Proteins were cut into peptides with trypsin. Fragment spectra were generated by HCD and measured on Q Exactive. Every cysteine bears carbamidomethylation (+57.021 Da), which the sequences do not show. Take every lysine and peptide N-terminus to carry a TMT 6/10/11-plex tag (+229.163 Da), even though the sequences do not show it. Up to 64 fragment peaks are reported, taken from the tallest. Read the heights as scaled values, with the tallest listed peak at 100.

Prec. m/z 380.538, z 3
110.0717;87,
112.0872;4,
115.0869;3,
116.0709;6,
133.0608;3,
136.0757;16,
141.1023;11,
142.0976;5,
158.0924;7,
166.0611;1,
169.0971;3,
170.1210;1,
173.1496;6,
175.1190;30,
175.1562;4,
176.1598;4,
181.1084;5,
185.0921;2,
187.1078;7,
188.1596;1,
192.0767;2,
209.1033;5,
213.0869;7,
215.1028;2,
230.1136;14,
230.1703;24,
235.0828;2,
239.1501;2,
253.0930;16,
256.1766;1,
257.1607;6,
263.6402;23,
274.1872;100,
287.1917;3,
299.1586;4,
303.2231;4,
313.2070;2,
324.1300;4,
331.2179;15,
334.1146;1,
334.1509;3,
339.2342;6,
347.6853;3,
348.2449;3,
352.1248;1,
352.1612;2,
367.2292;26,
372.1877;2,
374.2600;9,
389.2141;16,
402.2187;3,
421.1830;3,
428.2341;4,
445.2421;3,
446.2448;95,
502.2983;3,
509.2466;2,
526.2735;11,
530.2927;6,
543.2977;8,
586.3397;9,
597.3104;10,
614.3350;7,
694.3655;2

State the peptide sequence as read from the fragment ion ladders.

The 3+ precursor ion, m/z 380.538, has neutral mass 1138.592 Da.

For the y series, read from the C-terminus and start from water plus a proton (19.018):
y1 175.1190: +156.1012 = R
y2 274.1872: +99.0682 = V
y3 389.2141: +115.0269 = D
y4 526.2735: +137.0594 = H
y5 597.3104: +71.0369 = A
y6 694.3655: +97.0551 = P
End of the y ladder to MH+: 445.23 = possibly D + T, or E + S, after taking off the terminal +229.16

b series (read from the N-terminus; start 1.007, a proton):
b1 331.2179: +330.2106 = T with the terminal +229.16
b2 446.2448: +115.0269 = D
b3 543.2977: +97.0529 = P
b4 614.3350: +71.0373 = A

TDPAHDVR matches; calculated mass 1138.593 Da.

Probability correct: 99%
Peak labels:
| m/z | ion |
|---|---|
| 175.1190 | y1 |
| 274.1872 | y2 |
| 389.2141 | y3 |
| 526.2735 | y4 |
| 263.6402 | y4++ |
| 597.3104 | y5 |
| 299.1586 | y5++ |
| 694.3655 | y6 |
| 347.6853 | y6++ |
| 331.2179 | b1 |
| 446.2448 | b2 |
| 543.2977 | b3 |
| 614.3350 | b4 |
| 158.0924 | y1-NH3 |
| 256.1766 | y2-H2O |
| 257.1607 | y2-NH3 |
| 372.1877 | y3-NH3 |
| 509.2466 | y4-NH3 |
| 428.2341 | b2-H2O |
| 303.2231 | a1 |
| 586.3397 | a4 |
| 141.1023 | internal-PA-CO |
| 169.0971 | internal-PA |
| 181.1084 | internal-AH-CO |
| 185.0921 | internal-DP-CO |
| 187.1078 | internal-DV-CO |
| 209.1033 | internal-AH |
| 213.0869 | internal-DP |
| 215.1028 | internal-DV |
| 253.0930 | internal-HD |
| 324.1300 | internal-AHD |
| 352.1612 | internal-HDV |
| 421.1830 | internal-DPAH |
| 110.0717 | immonium H |
| 112.0872 | immonium R-NH3 |
| 230.1703 | tag ion |